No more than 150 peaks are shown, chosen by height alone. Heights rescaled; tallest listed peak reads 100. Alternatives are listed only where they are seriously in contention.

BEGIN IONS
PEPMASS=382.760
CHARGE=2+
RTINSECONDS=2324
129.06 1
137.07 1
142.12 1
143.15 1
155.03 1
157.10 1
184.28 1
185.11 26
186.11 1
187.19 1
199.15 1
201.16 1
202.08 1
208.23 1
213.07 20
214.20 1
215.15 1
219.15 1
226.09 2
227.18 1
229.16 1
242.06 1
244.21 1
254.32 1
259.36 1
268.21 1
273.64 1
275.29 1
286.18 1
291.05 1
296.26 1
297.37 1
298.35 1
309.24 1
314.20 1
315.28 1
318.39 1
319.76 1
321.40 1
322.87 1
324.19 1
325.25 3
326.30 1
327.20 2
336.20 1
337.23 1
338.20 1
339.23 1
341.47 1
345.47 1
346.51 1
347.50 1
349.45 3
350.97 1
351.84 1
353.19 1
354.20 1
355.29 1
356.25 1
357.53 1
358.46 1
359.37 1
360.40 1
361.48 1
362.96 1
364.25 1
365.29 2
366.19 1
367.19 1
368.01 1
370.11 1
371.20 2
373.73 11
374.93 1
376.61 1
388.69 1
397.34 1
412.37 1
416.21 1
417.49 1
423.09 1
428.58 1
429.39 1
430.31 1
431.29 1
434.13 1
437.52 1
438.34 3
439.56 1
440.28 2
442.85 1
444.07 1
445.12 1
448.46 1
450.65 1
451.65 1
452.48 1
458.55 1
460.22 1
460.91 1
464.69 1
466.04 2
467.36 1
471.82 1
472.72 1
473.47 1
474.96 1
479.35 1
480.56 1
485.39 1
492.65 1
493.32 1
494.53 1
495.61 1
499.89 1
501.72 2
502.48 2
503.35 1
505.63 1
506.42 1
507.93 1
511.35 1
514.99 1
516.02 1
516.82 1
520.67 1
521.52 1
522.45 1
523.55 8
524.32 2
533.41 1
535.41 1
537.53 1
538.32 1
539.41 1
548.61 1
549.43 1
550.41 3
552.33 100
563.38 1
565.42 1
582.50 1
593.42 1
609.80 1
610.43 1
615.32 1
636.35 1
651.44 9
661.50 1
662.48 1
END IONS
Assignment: LVNIVAK(+8)
Confidence: 99%
Chemical formula: C29[13C]6H65N7[15N]2O9; Calculated monoisotopic mass: 763.5047 Da; Matched intensity: 67%; Bonds covered: 5 of 6; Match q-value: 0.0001; Protein: Leucine--tRNA ligase (leuS, A6QHU1); Residues: 799-805; Species: Staphylococcus aureus
Matched peaks:
185.11	a2
213.07	b2
226.09	y2
325.25	y3
327.20	b3
373.73	p-H2O++
438.34	y4
552.33	y5
651.44	y6

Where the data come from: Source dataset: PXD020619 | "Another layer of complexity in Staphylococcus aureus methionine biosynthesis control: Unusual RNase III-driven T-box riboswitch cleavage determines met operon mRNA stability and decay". The sample is from Staphylococcus aureus subsp. aureus str. Newman. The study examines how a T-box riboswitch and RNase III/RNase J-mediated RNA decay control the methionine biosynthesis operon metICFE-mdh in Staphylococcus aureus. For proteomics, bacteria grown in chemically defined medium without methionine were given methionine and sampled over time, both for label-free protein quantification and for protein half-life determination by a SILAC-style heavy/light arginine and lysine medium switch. Digestion was done with trypsin. Fragmentation technique: CID. Expect fragment mass errors of up to 0.5 m/z.